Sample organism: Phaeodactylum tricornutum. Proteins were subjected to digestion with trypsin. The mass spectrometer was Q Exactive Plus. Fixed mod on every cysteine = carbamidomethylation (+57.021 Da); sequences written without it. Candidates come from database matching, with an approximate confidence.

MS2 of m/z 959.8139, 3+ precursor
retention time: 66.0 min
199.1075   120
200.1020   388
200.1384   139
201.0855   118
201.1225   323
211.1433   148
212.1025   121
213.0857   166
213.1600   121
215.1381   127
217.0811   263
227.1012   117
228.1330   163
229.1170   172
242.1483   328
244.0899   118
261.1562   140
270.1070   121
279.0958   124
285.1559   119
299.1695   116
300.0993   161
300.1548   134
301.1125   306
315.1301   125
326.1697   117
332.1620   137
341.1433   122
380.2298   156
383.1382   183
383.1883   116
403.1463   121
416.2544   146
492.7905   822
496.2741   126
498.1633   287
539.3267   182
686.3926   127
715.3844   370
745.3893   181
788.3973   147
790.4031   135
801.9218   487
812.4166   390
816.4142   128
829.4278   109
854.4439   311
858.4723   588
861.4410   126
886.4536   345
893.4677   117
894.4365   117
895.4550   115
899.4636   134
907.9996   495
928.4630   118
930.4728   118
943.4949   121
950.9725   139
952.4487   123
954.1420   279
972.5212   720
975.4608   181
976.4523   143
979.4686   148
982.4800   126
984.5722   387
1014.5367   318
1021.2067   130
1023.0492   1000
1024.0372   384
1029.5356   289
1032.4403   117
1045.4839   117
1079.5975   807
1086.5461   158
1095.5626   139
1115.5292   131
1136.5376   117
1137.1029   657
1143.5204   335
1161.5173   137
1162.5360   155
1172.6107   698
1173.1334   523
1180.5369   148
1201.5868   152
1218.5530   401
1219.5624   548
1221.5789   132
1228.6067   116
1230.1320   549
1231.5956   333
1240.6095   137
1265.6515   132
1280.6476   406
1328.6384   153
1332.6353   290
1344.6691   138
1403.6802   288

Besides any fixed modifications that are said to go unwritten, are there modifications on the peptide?
Nope.

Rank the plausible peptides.
EGMTDADLTEVINKNFDLRPGCIIR
Confidence: 0.99

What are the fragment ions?
y6 715.3844, y8 +LR 984.5722, y8²⁺ 492.7905, y13²⁺ 801.9218, y14²⁺ +I 858.4723, y15²⁺ +V 907.9996, y16²⁺ +E 972.5212, y17²⁺ +T 1023.0492, y18²⁺ +L 1079.5975, y19²⁺ +D 1137.1029, y20²⁺ +A 1172.6107, y21²⁺ +D 1230.1320, y22²⁺ +T 1280.6476, y17-NH3²⁺ 1014.5367, b3-H2O 300.0993, precursor-NH3³⁺ 954.1420, int ADL 300.1548, int TDAD 403.1463